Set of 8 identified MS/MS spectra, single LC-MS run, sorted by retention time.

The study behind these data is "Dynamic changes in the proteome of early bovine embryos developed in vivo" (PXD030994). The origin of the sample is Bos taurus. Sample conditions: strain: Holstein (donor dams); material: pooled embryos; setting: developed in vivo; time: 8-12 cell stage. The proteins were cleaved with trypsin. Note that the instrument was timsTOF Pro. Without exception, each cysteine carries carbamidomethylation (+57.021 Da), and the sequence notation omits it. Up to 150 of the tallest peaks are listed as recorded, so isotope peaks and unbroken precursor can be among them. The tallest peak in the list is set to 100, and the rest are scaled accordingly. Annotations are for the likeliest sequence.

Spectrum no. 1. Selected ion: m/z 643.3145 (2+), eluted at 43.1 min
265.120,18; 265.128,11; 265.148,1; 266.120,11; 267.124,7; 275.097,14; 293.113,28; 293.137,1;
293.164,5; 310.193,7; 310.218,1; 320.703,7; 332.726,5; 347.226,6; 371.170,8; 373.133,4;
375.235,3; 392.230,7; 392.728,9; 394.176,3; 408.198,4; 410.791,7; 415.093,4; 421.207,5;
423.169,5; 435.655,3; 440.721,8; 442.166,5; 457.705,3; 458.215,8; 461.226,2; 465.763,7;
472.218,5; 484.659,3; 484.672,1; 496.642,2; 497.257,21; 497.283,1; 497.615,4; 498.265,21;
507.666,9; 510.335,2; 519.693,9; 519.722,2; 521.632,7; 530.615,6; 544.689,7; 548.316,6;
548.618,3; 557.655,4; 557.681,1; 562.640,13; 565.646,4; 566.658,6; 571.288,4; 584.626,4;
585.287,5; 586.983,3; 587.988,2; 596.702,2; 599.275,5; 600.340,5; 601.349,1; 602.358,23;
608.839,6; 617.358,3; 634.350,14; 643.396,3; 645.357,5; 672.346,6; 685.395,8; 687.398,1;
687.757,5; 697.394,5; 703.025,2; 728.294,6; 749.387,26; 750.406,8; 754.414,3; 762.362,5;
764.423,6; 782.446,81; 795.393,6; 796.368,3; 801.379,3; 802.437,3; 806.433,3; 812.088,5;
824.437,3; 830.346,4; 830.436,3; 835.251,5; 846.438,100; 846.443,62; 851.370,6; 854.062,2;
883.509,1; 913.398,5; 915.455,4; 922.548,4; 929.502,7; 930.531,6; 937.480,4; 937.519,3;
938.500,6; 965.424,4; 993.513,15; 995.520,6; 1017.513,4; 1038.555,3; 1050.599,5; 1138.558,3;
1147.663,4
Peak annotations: 265.12 (a2); 275.10 (b2-H2O); 293.11 (b2); 293.16 (y5-NH3 2+); 375.24 (y3); 472.22 (int(PM[+15.9949]QV)); 497.26 (y8 2+); 571.29 (int(PM[+15.9949]QVV)); 602.36 (y5); 685.40 (y6-CH4SO); 749.39 (y6); 782.45 (y7-CH4SO); 846.44 (y7); 993.51 (y8); 1138.56 (y9-H2O)
ID: EYFPM[+15.9949]QVVTR (prob. 99%)

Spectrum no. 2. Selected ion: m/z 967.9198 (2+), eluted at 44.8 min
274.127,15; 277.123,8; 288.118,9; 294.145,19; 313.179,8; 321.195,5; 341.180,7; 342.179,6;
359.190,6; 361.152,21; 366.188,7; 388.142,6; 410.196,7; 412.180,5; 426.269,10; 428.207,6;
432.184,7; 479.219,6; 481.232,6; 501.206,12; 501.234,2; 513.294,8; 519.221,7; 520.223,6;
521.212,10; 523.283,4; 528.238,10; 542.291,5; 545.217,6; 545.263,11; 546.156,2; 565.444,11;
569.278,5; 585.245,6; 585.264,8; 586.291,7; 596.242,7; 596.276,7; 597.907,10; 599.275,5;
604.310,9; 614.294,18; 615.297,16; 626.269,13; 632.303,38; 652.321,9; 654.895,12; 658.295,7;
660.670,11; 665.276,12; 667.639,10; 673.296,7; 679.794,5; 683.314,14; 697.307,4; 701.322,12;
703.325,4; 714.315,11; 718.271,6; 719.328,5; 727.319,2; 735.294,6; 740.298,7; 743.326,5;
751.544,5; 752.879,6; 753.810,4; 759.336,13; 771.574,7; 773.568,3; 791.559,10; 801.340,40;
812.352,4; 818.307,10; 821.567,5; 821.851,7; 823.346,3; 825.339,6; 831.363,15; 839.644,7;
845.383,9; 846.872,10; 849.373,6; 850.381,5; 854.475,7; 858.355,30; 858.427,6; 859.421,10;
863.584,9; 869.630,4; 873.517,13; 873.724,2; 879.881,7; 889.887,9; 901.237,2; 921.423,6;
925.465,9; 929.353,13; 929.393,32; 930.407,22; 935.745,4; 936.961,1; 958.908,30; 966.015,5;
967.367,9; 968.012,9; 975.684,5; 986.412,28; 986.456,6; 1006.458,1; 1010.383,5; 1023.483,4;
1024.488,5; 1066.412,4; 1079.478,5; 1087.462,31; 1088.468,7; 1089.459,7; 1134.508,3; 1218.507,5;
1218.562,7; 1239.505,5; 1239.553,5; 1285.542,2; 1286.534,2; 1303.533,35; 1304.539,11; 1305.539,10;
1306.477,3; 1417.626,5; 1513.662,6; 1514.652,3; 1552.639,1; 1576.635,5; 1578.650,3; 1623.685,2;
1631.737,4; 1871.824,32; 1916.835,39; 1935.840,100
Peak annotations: 277.12 (y2-NH3); 288.12 (int(ETG)); 294.15 (y2); 341.18 (b4-H2O); 359.19 (b4); 361.15 (int(SIC)); 501.21 (b5-H2O); 519.22 (b5); 599.28 (y5); 604.31 (a6); 614.29 (b6-H2O); 632.30 (b6); 701.32 (b7-H2O); 714.32 (y6); 719.33 (b7); 801.34 (y7); 845.38 (y16 2+); 858.36 (y8); 879.88 (y17-H2O 2+); 929.39 (y9); 958.91 (parent-H2O 2+); 986.41 (y10); 1006.46 (b10); 1087.46 (y11); 1088.47 (y11 isotope); 1134.51 (b12); 1285.54 (y13-H2O); 1303.53 (y13); 1304.54 (y13 isotope); 1305.54 (y13 2nd isotope); 1552.64 (b16-H2O); 1576.64 (y15); 1623.69 (b17-H2O)
ID: ASSICISETGAGSDSFAM[+15.9949]K (prob. 99%)

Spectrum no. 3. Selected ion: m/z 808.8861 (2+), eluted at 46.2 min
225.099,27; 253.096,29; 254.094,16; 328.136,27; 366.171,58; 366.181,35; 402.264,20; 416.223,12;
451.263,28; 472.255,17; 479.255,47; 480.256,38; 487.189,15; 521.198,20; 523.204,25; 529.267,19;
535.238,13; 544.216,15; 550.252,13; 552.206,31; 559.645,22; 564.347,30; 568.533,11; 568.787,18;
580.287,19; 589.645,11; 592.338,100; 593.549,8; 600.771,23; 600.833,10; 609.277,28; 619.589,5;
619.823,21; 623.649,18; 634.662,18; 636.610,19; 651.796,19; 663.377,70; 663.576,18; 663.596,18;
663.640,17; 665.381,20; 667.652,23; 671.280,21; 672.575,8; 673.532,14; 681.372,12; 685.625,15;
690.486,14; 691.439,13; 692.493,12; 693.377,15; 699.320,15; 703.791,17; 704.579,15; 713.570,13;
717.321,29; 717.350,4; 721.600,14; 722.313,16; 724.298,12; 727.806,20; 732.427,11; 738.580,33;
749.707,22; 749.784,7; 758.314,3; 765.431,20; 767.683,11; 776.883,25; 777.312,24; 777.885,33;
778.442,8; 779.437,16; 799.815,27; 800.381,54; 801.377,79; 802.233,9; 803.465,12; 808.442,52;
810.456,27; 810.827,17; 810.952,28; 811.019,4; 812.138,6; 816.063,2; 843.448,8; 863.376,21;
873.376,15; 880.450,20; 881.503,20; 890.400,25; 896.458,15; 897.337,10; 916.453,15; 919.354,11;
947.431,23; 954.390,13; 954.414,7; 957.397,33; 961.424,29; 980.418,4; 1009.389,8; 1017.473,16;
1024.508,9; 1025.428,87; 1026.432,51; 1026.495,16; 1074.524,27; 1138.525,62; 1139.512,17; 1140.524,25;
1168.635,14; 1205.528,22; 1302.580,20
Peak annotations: 225.10 (a2); 253.10 (b2); 366.18 (b3); 451.26 (a4); 479.26 (b4); 529.27 (y6-CH4SO); 564.35 (a5); 592.34 (b5); 663.38 (b6); 722.31 (y7); 776.88 (parent-CH4SO 2+); 800.38 (parent-NH3 2+); 890.40 (y9-CH4SO); 954.39 (y9); 1024.51 (b9); 1025.43 (y10); 1026.43 (y10 isotope); 1074.52 (y11-CH4SO); 1138.53 (y11)
ID: DHLLLATMEAM[+15.9949]NGGK (prob. 98%)

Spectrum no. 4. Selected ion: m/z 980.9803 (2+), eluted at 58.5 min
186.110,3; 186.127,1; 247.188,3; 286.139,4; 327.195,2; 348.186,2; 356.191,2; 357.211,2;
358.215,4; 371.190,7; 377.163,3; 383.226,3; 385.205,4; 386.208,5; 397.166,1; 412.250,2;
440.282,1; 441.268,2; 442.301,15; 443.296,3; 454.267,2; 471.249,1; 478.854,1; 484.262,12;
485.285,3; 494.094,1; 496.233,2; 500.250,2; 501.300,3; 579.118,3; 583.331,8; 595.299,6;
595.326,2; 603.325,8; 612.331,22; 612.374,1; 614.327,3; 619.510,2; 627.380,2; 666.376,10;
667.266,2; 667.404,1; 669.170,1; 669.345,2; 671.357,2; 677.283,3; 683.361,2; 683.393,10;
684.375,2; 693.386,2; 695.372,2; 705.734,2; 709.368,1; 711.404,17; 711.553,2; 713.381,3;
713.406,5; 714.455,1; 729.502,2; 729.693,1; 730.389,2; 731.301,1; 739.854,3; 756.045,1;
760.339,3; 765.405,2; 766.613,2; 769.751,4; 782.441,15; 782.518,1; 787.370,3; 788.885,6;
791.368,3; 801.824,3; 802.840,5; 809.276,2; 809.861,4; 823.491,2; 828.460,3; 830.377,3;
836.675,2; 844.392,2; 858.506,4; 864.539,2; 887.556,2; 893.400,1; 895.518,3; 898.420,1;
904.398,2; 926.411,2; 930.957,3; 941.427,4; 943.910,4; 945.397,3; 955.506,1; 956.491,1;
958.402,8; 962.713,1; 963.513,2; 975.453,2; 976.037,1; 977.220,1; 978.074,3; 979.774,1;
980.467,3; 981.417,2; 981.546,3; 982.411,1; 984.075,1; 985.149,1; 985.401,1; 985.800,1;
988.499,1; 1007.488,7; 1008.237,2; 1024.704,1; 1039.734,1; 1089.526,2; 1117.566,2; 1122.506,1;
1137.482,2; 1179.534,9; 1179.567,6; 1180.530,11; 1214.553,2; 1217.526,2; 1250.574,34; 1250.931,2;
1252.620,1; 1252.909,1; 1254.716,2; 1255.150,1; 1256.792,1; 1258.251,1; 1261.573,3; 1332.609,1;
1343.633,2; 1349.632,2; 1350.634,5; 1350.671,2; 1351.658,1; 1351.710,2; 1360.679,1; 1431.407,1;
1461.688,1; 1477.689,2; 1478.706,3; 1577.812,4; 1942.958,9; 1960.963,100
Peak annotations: 286.14 (b3); 356.19 (int(QVAG)); 357.21 (a4); 371.19 (int(GDVV)); 385.21 (b4); 442.30 (y4); 595.30 (b6-NH3); 612.33 (b6); 693.39 (b7-H2O); 711.40 (b7); 730.39 (y6); 765.41 (b8-NH3); 782.44 (b8); 788.89 (y14 2+); 1007.49 (y8); 1117.57 (b11); 1122.51 (y9); 1179.53 (y10); 1180.53 (y10 isotope); 1214.55 (b12-NH3); 1250.57 (y11); 1332.61 (y12-NH3); 1349.63 (y12); 1477.69 (y13); 1960.96 (parent)
ID: LGDVVQVAGDYNQCPVVK (prob. 99%)

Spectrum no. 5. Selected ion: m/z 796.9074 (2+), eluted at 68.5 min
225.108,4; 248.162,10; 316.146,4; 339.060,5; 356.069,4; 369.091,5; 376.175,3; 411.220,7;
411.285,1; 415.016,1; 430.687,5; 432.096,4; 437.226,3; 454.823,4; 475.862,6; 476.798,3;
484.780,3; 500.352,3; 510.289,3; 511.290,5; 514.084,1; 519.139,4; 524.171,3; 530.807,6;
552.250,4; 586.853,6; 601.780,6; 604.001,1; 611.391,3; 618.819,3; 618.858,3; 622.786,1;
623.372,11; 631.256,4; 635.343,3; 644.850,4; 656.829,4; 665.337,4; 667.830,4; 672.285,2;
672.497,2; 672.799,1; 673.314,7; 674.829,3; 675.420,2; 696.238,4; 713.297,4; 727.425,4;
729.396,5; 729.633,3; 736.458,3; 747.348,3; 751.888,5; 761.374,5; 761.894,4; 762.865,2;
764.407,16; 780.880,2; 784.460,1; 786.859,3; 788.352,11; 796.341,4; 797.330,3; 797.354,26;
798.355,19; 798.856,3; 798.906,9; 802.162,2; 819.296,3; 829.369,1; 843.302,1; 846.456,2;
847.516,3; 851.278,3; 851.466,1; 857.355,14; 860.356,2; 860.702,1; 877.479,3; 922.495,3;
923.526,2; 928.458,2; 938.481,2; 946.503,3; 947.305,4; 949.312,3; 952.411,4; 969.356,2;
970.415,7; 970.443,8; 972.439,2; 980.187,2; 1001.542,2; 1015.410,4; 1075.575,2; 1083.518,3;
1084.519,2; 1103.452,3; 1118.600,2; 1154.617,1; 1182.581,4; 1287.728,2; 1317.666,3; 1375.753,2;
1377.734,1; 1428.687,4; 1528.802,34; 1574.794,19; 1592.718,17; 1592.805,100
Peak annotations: 248.16 (y2); 411.22 (y3); 510.29 (y4); 623.37 (y5); 635.34 (y10-H2O 2+); 736.46 (y6); 761.37 (y12 2+); 857.36 (b7); 952.41 (b8-H2O); 970.44 (b8); 1083.52 (b9); 1084.52 (b9 isotope); 1182.58 (b10); 1428.69 (b12-H2O); 1592.81 (parent)
ID: AM[+15.9949]SLDHWLIVYTK (prob. 90%)

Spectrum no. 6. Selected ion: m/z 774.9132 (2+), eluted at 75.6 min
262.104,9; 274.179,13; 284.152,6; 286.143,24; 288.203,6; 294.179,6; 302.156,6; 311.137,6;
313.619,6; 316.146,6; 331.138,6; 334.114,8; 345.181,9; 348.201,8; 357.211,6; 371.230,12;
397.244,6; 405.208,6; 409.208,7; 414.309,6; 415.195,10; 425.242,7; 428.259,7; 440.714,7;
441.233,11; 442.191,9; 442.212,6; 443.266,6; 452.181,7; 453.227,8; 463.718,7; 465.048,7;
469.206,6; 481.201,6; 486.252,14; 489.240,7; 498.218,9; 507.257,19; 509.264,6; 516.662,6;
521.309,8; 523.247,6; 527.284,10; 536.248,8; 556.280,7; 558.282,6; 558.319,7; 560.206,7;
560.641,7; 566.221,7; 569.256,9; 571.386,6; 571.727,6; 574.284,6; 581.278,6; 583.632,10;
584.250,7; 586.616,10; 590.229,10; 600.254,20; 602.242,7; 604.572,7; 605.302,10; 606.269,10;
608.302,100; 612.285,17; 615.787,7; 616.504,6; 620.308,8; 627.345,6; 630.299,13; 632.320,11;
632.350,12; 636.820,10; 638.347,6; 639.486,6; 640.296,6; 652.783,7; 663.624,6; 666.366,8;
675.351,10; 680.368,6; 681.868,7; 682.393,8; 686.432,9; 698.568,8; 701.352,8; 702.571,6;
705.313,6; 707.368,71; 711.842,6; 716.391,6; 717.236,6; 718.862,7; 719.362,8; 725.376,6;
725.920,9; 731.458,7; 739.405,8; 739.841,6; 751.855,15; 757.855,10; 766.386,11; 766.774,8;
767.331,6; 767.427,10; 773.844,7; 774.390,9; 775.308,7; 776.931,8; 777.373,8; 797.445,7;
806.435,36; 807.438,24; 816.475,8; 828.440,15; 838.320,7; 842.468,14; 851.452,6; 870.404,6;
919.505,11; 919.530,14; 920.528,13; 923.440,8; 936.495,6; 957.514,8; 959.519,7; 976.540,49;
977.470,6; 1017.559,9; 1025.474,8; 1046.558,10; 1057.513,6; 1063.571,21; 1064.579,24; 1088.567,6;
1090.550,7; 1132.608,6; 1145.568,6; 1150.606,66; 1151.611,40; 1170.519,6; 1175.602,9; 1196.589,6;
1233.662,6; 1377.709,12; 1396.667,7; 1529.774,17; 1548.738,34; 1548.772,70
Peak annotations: 286.14 (b3); 316.15 (int(DLS)); 357.21 (int(SGLV)); 486.25 (b5); 489.24 (y4-H2O); 507.26 (y4); 608.30 (y5); 612.29 (b7-H2O); 630.30 (b7); 632.35 (y12 2+); 707.37 (y6); 725.38 (b8-H2O); 766.39 (parent-NH3 2+); 806.44 (y7); 807.44 (y7 isotope); 842.47 (b9); 919.53 (y8); 920.53 (y8 isotope); 959.52 (y9-NH3); 976.54 (y9); 1046.56 (y10-NH3); 1063.57 (y10); 1064.58 (y10 isotope); 1132.61 (y11-H2O); 1150.61 (y11); 1151.61 (y11 isotope)
ID: GLDLSSGLVVTSLCK (prob. 99%)

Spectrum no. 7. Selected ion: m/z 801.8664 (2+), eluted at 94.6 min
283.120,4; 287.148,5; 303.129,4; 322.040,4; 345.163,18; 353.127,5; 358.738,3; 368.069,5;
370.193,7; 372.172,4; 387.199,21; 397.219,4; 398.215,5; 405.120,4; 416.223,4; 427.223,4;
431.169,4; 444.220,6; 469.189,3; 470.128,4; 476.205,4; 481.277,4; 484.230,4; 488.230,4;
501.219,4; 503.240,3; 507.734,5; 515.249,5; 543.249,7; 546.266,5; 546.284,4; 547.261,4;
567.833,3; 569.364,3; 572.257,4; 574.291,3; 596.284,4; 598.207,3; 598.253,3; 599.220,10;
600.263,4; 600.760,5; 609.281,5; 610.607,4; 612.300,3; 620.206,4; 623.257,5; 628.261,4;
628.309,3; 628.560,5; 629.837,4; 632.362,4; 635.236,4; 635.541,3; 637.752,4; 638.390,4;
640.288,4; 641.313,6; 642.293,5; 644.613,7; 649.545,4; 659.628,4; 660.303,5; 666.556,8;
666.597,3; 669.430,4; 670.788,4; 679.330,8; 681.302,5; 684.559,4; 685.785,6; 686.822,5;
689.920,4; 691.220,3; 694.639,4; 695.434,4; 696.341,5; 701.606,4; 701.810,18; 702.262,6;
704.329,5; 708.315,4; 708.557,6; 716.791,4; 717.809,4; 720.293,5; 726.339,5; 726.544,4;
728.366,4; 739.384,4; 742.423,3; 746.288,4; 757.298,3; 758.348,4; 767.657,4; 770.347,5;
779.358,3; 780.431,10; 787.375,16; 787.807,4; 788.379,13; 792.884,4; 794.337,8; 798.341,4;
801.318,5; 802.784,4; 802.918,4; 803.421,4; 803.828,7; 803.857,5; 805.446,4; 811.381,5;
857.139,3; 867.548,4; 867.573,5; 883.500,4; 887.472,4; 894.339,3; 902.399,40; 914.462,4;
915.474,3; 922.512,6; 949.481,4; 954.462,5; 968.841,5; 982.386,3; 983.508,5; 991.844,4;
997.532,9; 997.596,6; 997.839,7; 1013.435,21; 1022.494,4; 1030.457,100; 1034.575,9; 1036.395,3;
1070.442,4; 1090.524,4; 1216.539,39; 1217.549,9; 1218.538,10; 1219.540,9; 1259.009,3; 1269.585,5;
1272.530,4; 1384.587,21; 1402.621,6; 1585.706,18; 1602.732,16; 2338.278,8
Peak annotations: 387.20 (b3); 501.22 (int(WWQ)); 600.26 (y9-NH3 2+); 600.76 (y9-NH3 2+ isotope); 701.81 (y10 2+); 758.35 (y11 2+); 770.35 (y6-NH3); 787.38 (y6); 788.38 (y6 isotope); 902.40 (y7); 1013.44 (y8-NH3); 1030.46 (y8); 1216.54 (y9); 1217.55 (y9 isotope); 1402.62 (y10); 1602.73 (parent)
ID: SLWWQDFCSVFK (prob. 99%)

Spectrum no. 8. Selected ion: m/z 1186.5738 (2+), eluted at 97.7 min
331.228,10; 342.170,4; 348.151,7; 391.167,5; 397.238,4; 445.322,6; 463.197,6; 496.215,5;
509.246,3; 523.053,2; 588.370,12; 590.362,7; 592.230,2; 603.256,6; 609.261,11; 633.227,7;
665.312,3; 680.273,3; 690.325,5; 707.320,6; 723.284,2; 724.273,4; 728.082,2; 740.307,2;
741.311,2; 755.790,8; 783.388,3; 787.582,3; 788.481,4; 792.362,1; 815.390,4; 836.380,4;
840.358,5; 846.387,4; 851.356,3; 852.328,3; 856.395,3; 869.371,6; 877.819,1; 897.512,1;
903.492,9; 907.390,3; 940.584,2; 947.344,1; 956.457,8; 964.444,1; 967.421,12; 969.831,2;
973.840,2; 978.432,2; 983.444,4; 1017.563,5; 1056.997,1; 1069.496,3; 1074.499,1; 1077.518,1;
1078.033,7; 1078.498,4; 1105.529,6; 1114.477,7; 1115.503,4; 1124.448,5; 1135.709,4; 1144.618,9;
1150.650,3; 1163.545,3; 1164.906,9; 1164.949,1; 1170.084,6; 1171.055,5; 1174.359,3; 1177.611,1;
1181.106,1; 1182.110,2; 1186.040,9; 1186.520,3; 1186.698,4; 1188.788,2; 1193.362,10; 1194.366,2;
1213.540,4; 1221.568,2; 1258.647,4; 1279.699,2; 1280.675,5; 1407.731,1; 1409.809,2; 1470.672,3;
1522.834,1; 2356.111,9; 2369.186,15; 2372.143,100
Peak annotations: 331.23 (y3); 348.15 (b3); 588.37 (y6); 592.23 (b5-NH3); 609.26 (b5); 723.28 (b6-NH3); 740.31 (b6); 741.31 (b6 isotope); 851.36 (b7-NH3); 967.42 (b8); 1077.52 (y19 2+); 1114.48 (b9); 1144.62 (y11); 1258.65 (y12); 1470.67 (b12); 2372.14 (parent)
ID: AFEFNMQVFNELDQAGSLLAK (prob. 99%)